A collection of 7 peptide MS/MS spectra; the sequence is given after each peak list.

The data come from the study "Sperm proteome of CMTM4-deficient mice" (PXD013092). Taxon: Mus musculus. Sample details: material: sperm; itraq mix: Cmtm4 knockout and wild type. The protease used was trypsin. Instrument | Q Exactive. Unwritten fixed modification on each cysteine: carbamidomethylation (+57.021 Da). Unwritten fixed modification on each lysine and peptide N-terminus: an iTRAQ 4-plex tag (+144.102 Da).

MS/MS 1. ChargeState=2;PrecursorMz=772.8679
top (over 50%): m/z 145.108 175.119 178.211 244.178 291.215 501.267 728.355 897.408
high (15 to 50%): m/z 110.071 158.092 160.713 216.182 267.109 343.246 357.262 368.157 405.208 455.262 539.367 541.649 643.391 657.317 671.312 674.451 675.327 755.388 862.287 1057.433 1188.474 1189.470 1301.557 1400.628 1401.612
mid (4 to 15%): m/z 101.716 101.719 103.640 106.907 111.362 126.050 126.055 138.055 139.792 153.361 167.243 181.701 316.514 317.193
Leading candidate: VLMCPEHETER
P(correct): 99%
Molecular formula: C61[13C]3H105N18[15N]O21S2; Precursor error: -2.1 ppm; Intensity explained: 46%; Backbone bonds with an ion: 7 of 10; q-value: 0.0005; Measured neutral mass: 1543.721 Da
Ion assignments: 110.071: immonium H | 145.108: tag ion | 158.092: y1-17 | 175.119: y1 | 216.182: a1 | 244.178: b1 | 357.262: b2 | 368.157: internal-HET | 405.208: y3 | 671.312: y5 | 897.408: y7 | 1057.433: y8 | 1188.474: y9 | 1189.470: y9 isotope | 1301.557: y10

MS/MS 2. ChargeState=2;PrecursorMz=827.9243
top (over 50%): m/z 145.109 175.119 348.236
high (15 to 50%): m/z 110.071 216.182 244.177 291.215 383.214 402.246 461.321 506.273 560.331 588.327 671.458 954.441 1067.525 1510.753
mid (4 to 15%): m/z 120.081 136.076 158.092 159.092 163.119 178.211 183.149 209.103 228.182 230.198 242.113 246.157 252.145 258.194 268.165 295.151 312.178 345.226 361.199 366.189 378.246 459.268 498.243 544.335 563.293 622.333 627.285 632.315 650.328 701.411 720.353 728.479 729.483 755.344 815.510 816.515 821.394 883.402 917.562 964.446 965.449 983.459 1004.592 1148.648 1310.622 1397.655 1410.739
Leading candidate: LSGWLAQQEDAHR
P(correct): 99%
Molecular formula: C69[13C]3H111N22[15N]O22; Precursor error: -0.3 ppm; Intensity explained: 47%; Backbone bonds with an ion: 12 of 12; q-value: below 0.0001; Measured neutral mass: 1653.834 Da
Ion assignments: 110.071: immonium H | 145.109: tag ion | 158.092: y1-17 | 159.092: immonium W | 175.119: y1 | 230.198: a1 | 258.194: b1 | 295.151: y2-17 | 312.178: y2 | 345.226: b2 | 366.189: y3-17 | 383.214: y3 | 402.246: b3 | 498.243: y4 | 560.331: a4 | 588.327: b4 | 627.285: y5 | 701.411: b5 | 755.344: y6 | 883.402: y7 | 954.441: y8 | 1067.525: y9 | 1310.622: y11 | 1397.655: y12

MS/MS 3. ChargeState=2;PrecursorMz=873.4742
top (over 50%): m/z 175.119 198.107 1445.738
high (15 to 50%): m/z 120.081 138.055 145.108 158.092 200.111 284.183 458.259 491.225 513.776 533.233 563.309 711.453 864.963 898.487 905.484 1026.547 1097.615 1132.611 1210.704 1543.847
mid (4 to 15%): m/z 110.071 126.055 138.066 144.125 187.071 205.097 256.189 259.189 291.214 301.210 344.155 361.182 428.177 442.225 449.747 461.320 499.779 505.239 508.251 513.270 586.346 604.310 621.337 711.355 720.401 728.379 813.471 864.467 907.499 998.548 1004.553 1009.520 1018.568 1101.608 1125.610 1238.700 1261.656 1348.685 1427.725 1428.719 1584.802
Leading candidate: RPSENLGQVLFGER
P(correct): 99%
Molecular formula: C73[13C]3H124N23[15N]O23; Precursor error: -0.2 ppm; Intensity explained: 61%; Backbone bonds with an ion: 12 of 13; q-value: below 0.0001; Measured neutral mass: 1744.934 Da
Ion assignments: 120.081: immonium F | 145.108: tag ion | 158.092: y1-17 | 175.119: y1 | 187.071: internal-GE | 205.097: internal-FG | 301.210: b1 | 344.155: y3-17 | 361.182: y3 | 428.177: internal-PSEN | 449.747: b7^2+ | 491.225: y4-17 | 508.251: y4 | 513.776: b8^2+ | 563.309: b9^2+ | 604.310: y5-17 | 621.337: y5 | 711.355: b5-17 | 720.401: y6 | 728.379: b5 | 864.467: precursor-18^2+ | 864.963: precursor-17^2+ | 898.487: b7 | 905.484: y8 | 998.548: a8 | 1009.520: b8-17 | 1018.568: y9 | 1026.547: b8 | 1097.615: a9 | 1125.610: b9 | 1132.611: y10 | 1210.704: a10 | 1238.700: b10 | 1261.656: y11 | 1348.685: y12 | 1427.725: y13-18 | 1428.719: y13-17 | 1445.738: y13

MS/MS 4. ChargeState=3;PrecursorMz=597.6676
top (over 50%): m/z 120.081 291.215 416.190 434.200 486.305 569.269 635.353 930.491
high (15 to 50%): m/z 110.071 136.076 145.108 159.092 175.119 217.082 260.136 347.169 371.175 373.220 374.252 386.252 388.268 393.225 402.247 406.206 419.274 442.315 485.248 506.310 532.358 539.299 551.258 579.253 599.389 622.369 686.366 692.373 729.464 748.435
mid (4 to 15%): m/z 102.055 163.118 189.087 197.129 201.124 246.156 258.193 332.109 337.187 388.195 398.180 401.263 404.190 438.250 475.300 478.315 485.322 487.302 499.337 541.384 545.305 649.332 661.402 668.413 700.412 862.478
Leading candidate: LDIISEDISELQK
P(correct): 99%
Molecular formula: C73[13C]6H135N17[15N]2O27; Precursor error: -6.0 ppm; Intensity explained: 33%; Backbone bonds with an ion: 10 of 12; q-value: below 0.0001; Measured neutral mass: 1789.981 Da
Ion assignments: 102.055: immonium E | 145.108: tag ion | 258.193: b1 | 291.215: y1 | 332.109: internal-SED | 373.220: b2 | 401.263: y2-18 | 402.247: y2-17 | 419.274: y2 | 486.305: b3 | 532.358: y3 | 599.389: b4 | 661.402: y4 | 668.413: b5-18 | 748.435: y5 | 930.491: b7

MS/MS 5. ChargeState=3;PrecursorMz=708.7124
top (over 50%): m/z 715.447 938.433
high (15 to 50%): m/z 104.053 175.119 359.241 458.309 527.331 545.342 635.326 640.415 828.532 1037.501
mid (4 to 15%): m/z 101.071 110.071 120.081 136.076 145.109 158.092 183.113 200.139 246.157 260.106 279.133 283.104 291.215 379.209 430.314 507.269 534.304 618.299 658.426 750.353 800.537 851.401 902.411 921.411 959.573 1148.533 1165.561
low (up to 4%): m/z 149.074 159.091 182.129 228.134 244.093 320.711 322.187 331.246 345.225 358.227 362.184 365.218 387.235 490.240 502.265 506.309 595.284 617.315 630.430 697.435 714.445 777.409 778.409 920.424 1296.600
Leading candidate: TLVSLGLMQVSTDQQGFR
P(correct): 99%
Molecular formula: C89[13C]3H154N25[15N]O29S; Precursor error: -0.6 ppm; Intensity explained: 87%; Backbone bonds with an ion: 17 of 17; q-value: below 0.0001; Measured neutral mass: 2123.115 Da
Ion assignments: 101.071: immonium Q | 104.053: immonium M | 120.081: immonium F | 145.109: tag ion | 158.092: y1-17 | 175.119: y1 | 200.139: internal-QV-28 | 228.134: internal-QV | 244.093: internal-DQ | 246.157: b1 | 260.106: internal-MQ | 322.187: y2 | 331.246: a2 | 359.241: b2 | 362.184: y3-17 | 379.209: y3 | 430.314: a3 | 458.309: b3 | 490.240: y4-17 | 507.269: y4 | 527.331: b4-18 | 545.342: b4 | 618.299: y5-17 | 630.430: a5 | 635.326: y5 | 640.415: b5-18 | 658.426: b5 | 697.435: b6-18 | 715.447: b6 | 750.353: y6 | 800.537: a7 | 828.532: b7 | 851.401: y7 | 920.424: y8-18 | 921.411: y8-17 | 938.433: y8 | 959.573: b8 | 1037.501: y9 | 1148.533: y10-17 | 1165.561: y10 | 1296.600: y11

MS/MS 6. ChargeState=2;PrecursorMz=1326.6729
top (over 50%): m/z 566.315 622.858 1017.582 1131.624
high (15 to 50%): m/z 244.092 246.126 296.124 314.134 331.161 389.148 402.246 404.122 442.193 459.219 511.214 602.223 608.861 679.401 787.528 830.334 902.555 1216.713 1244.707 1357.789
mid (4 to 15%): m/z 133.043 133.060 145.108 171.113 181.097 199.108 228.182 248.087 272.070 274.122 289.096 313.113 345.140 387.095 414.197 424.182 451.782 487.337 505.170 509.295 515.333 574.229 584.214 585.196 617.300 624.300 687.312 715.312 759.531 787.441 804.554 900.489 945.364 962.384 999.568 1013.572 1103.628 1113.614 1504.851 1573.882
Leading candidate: SLGLKDDNIIFSVPTDQCIDN
P(correct): 99%
Molecular formula: C109[13C]6H186N28[15N]2O39S; Precursor error: -1.6 ppm; Intensity explained: 58%; Backbone bonds with an ion: 12 of 20; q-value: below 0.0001; Measured neutral mass: 2651.331 Da
Ion assignments: 133.043: immonium C(cam) | 133.060: y1 | 145.108: tag ion | 248.087: y2 | 296.124: internal-PTD-18 | 314.134: internal-PTD | 345.140: internal-TDQ | 389.148: internal-CID | 402.246: b3 | 404.122: internal-DQC | 442.193: internal-PTDQ | 487.337: a4 | 505.170: internal-TDQC | 515.333: b4 | 602.223: internal-PTDQC | 617.300: internal-KDDN | 679.401: b10^2+ | 715.312: internal-PTDQCI | 759.531: a5 | 787.441: b12-18^2+ | 787.528: b5 | 902.555: b6 | 945.364: y8-17 | 962.384: y8 | 999.568: b7-18 | 1017.582: b7 | 1103.628: a8 | 1113.614: b8-18 | 1131.624: b8 | 1216.713: a9 | 1244.707: b9 | 1357.789: b10 | 1504.851: b11 | 1573.882: b12-18

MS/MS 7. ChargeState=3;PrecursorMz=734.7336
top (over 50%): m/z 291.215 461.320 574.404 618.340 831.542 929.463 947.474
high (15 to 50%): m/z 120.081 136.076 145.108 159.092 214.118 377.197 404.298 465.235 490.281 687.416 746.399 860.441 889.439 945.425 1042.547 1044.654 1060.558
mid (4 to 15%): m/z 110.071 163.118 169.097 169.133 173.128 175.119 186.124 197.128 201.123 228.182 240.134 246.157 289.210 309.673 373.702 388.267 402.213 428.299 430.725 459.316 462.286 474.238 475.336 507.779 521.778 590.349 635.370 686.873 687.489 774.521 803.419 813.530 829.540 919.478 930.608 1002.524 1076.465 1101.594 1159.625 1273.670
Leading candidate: IAVGSDSDLVIWDPDALK
P(correct): 90%
Molecular formula: C94[13C]6H160N22[15N]2O31; Precursor error: -1.5 ppm; Intensity explained: 21%; Backbone bonds with an ion: 8 of 17; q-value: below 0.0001; Measured neutral mass: 2201.179 Da
Ion assignments: 145.108: tag ion | 159.092: immonium W | 291.215: y1 | 404.298: y2 | 428.299: b3 | 475.336: y3 | 687.416: y5 | 889.439: b8 | 1002.524: b9 | 1101.594: b10